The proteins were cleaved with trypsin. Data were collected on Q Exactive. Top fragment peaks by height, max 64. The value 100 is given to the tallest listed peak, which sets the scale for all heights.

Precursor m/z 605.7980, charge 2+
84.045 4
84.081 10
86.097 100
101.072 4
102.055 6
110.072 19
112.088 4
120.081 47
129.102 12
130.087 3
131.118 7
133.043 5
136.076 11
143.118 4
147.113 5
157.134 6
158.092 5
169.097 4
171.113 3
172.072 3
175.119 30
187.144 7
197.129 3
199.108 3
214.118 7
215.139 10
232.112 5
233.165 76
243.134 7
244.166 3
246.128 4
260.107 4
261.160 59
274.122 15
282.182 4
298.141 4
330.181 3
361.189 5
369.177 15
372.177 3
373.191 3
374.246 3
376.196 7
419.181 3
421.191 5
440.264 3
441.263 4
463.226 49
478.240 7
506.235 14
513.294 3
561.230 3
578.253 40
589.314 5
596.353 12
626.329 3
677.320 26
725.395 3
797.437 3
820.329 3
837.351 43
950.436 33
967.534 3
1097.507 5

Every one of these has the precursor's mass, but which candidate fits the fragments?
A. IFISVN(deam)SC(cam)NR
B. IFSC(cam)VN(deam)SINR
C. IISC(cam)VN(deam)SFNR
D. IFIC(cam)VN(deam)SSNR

It is D, IFIC(cam)VN(deam)SSNR.

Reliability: 99%
Assigned peaks: y1+ (175.119) | y3+ (376.196) | y4+ (463.226) | y5+ (578.253) | y6+ (677.320) | y7+ (837.351) | y7++ (419.181) | y8+ (950.436) | y9+ (1097.507) | b2+ (261.160) | b3+ (374.246) | y1-NH3+ (158.092) | y5-NH3+ (561.230) | y7-NH3+ (820.329) | a2+ (233.165) | internal C(cam)V-CO (232.112) | internal IC(cam)-CO (246.128) | internal C(cam)V (260.107) | internal IC(cam) (274.122) | internal IC(cam)V (373.191) | internal FIC(cam) (421.191) | immonium L/I (86.097) | immonium R-NH3 (112.088) | immonium F (120.081) | immonium C(cam) (133.043)